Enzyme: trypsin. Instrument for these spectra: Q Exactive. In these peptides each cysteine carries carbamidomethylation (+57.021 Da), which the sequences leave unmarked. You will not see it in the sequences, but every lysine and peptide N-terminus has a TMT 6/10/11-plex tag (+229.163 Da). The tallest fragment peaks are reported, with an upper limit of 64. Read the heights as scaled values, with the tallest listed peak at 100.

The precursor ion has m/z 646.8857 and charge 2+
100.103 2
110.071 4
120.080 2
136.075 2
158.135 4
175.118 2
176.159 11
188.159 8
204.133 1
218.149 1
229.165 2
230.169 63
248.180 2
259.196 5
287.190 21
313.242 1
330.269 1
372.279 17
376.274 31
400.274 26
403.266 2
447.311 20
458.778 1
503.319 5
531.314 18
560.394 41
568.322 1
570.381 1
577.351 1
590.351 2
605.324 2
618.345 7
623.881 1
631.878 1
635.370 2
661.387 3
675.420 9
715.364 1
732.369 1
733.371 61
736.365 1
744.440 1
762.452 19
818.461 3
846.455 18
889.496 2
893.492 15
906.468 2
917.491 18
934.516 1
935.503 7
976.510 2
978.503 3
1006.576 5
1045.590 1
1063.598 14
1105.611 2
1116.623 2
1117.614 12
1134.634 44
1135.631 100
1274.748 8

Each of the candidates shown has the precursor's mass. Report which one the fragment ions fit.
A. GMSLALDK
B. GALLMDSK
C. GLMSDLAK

Candidate C: GLMSDLAK. The number of matched b and y ions is 6 for A, 4 for B and 14 for C.

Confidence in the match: near certain
Ions assigned: 376.27 = y1; 447.31 = y2; 560.39 = y3; 675.42 = y4; 762.45 = y5; 893.49 = y6; 1006.58 = y7; 287.19 = b1; 400.27 = b2; 531.31 = b3; 618.35 = b4; 733.37 = b5; 846.46 = b6; 917.49 = b7; 744.44 = y5-H2O; 715.36 = b5-H2O; 259.20 = a1; 372.28 = a2; 503.32 = a3; 590.35 = a4; 818.46 = a6; 889.50 = a7; 230.17 = tag ion